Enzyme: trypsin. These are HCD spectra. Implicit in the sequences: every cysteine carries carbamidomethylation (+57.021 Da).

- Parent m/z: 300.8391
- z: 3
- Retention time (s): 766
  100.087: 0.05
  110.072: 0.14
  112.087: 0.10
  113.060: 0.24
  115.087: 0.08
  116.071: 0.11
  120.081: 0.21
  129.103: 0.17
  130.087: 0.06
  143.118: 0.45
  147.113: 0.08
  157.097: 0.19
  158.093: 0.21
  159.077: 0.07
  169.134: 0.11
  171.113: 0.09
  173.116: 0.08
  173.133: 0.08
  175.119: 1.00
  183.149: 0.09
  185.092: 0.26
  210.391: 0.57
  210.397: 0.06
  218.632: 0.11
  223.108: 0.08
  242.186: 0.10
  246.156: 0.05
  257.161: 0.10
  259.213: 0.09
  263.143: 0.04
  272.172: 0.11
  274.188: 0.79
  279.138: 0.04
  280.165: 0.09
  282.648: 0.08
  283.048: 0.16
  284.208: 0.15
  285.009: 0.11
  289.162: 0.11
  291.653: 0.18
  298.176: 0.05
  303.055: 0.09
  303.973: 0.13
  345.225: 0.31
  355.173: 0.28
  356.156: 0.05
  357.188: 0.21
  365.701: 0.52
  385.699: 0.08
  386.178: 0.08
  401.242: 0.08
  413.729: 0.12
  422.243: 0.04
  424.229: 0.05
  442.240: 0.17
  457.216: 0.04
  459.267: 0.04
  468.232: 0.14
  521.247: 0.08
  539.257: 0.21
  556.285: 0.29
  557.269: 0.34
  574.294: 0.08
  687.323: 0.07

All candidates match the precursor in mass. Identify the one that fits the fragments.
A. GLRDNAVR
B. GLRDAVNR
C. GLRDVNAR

Option A. How many b and y ions match? 11 for A, 8 for B and 8 for C.

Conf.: very strong, 99%
Fragment ions: {"112.087": "Imm-R-NH3", "143.118": "a2", "158.093": "y1-NH3", "171.113": "b2", "173.116": "y3 2+", "175.119": "y1", "257.161": "y2-NH3", "274.188": "y2", "279.138": "y5-NH3 2+", "345.225": "y3", "357.188": "y6-NH3 2+", "365.701": "y6 2+", "386.178": "RDN internal", "413.729": "y7-NH3 2+", "422.243": "y7 2+", "424.229": "b4-H2O", "442.240": "b4", "457.216": "RDNA internal", "459.267": "y4", "539.257": "b5-NH3", "556.285": "b5", "557.269": "y5-NH3", "574.294": "y5"}